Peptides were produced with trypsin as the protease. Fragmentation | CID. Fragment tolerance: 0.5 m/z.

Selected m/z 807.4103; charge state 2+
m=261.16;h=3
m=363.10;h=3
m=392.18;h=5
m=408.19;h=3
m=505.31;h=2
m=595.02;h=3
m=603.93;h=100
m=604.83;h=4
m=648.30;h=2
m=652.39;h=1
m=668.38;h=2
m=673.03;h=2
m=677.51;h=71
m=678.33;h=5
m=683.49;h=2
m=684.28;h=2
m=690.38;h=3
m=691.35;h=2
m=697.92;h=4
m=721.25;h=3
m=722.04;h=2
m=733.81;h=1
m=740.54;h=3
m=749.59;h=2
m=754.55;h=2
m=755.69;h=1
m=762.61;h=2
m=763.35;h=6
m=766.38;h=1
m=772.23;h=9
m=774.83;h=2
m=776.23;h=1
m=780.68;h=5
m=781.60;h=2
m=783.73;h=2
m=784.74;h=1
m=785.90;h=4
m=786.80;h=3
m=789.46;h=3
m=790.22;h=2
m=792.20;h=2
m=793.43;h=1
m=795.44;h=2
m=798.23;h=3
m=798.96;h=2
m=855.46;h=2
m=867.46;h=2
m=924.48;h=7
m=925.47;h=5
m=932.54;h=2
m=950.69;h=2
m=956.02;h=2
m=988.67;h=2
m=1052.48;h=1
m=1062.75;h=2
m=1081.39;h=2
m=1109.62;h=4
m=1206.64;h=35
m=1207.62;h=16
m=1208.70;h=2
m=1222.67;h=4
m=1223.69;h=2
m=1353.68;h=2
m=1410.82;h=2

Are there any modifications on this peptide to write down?
No, none to report.

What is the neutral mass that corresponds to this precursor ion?
Mass (neutral) 1612.806 Da, computed as (m/z − 1.00728) × 2.

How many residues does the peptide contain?
A total of 15 residues.

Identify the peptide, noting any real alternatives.
FLFPGQGSQFIGMGK, 99%

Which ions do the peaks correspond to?
603.93	y12++
677.51	y13++
1206.64	y12
1207.62	y12 iso1
924.48	y9
763.35	y7-NH3
925.47	y9 iso1
392.18	y4
1222.67	b11
690.38	b6
408.19	b3
261.16	b2
1353.68	y13
1410.82	b13
668.38	y13-H2O++
1223.69	b11 iso1
691.35	b6 iso1
652.39	y6